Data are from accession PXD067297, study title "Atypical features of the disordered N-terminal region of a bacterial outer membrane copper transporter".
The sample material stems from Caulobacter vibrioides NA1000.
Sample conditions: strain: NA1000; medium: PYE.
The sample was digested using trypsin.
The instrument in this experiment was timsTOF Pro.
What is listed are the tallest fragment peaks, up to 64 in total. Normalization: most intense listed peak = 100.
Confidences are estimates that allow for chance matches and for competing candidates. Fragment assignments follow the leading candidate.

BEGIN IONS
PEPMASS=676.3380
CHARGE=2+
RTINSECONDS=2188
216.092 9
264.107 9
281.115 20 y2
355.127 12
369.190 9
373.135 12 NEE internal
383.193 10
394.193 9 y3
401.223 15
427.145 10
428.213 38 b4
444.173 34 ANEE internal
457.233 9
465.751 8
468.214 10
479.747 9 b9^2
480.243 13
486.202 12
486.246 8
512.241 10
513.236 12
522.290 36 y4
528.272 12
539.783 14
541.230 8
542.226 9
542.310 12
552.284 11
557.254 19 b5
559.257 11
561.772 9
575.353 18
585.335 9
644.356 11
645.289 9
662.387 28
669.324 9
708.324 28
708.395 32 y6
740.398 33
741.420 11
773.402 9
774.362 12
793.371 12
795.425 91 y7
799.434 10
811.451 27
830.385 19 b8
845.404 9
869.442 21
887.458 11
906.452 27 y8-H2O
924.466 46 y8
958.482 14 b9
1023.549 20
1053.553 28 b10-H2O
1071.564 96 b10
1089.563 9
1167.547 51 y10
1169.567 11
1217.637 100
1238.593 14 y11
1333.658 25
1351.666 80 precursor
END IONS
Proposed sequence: IANEESVSKLFD
How sure: very high, 98%
Molecular formula: C59H94N14O22
Calculated mass: 1350.6667 Da
Precursor error: -3.9 ppm
Explained intensity: 50%
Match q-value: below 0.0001
Species: Caulobacter vibrioides
Precursor neutral mass: 1350.661 Da
Residues whose order the peaks leave open: N3-E4, V7-S8, F11-D12